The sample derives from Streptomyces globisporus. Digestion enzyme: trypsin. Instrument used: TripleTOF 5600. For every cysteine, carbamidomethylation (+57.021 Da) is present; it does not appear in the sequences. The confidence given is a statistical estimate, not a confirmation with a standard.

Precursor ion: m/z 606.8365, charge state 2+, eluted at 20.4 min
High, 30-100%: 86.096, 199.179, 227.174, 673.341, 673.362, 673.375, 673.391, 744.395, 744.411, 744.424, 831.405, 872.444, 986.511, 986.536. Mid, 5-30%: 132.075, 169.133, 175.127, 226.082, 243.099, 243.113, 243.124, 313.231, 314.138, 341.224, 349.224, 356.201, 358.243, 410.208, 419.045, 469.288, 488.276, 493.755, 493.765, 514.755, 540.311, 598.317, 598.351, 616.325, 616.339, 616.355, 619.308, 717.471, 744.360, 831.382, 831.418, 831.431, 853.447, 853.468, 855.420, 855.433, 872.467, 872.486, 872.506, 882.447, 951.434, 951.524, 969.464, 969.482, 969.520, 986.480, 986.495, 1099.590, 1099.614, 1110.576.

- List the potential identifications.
  1. ILNQAGGAEIAR (99%)

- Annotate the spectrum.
  673.36 is y7; 744.40 is y8; 86.10 is imm L/I; 199.18 is a2; 227.17 is b2; 872.47 is y9; 969.48 is y10-NH3; 986.50 is y10; 341.22 is b3; 616.34 is y6; 855.43 is y9-NH3; 493.76 is y10++; 1099.59 is y11; 488.28 is y4; 598.32 is parent-NH3++; 540.31 is b5

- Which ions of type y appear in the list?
  y4, y6, y7, y8, y9, y10 and y11.

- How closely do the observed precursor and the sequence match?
  With a calculated m/z of 606.8384, the error comes to -3.1 ppm.

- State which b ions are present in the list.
  b2, b3 and b5.

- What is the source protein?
  Tellurium resistance protein TerD (D3105_07505, A0A2U8NQP7), residues 131 to 142; it is shared, with other genes numbering 1.